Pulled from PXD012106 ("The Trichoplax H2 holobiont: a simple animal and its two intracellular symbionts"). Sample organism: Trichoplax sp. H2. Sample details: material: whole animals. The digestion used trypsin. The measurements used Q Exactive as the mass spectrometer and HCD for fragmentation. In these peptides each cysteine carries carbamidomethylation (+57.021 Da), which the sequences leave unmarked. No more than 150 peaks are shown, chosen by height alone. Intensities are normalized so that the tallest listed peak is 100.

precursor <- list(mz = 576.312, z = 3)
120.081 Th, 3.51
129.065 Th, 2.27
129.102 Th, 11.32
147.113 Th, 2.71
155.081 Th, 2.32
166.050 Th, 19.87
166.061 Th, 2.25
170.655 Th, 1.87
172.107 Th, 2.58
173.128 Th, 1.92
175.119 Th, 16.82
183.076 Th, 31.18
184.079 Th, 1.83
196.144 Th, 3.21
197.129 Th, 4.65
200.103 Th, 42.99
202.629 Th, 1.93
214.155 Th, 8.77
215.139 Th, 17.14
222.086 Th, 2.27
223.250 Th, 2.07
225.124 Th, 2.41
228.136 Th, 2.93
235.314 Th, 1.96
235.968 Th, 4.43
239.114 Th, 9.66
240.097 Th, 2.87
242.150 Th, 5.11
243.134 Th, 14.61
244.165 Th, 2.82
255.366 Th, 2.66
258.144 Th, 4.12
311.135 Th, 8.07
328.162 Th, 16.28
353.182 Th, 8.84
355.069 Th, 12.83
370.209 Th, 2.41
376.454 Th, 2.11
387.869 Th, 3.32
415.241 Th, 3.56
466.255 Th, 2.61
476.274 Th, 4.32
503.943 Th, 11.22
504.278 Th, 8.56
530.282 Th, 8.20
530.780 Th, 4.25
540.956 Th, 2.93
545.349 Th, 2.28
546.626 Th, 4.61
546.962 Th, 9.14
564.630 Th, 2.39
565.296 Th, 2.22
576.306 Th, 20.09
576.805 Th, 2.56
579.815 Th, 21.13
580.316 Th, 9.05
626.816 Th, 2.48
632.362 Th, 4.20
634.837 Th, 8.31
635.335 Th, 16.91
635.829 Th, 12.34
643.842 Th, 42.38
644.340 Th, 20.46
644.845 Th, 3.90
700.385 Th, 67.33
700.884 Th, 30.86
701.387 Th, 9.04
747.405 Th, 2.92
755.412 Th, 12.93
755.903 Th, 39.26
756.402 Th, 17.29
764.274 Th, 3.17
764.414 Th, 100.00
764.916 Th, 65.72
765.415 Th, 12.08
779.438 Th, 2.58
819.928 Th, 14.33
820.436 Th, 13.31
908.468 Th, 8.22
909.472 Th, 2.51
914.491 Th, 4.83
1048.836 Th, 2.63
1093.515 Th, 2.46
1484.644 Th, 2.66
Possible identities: {"AQQIQVQEQEITRR": "99%"}
PTMs: none | Monoisotopic mass: 1725.9122 Da | Bond coverage: 8 of 13 | Protein: Band 7 domain-containing protein (TRIADDRAFT_21614, B3RP39) | Protein positions: 264-277 | Measured neutral mass: 1725.914 Da | Order not shown by the fragments: A1-Q2, E8-E10, I11-R13
Fragment matches: 172.107 a_2, 175.119 y_1, 183.076 b_2-NH3, 184.079 b_2-NH3 isotope, 197.129 int IT-H2O, 200.103 b_2, 214.155 int QI-CO, 215.139 int IT, 225.124 int EI-H2O, 228.136 int QV, 242.150 int QI, 243.134 int EI, 311.135 b_3-NH3, 328.162 b_3, 370.209 int QQI, 415.241 y_3-NH3, 466.255 y_7²⁺, 530.282 y_8²⁺, 530.780 y_8²⁺ isotope, 545.349 y_4, 579.815 y_9²⁺, 580.316 y_9²⁺ isotope, 634.837 y_10-H2O²⁺, 635.335 y_10-NH3²⁺, 643.842 y_10²⁺, 644.340 y_10²⁺ isotope, 644.845 y_10²⁺ 2nd isotope, 700.385 y_11²⁺, 700.884 y_11²⁺ isotope, 701.387 y_11²⁺ 2nd isotope, 755.412 y_12-H2O²⁺, 755.903 y_12-NH3²⁺, 756.402 y_12-NH3²⁺ isotope, 764.414 y_12²⁺, 764.916 y_12²⁺ isotope, 765.415 y_12²⁺ 2nd isotope, 819.928 y_13-NH3²⁺, 820.436 y_13-NH3²⁺ isotope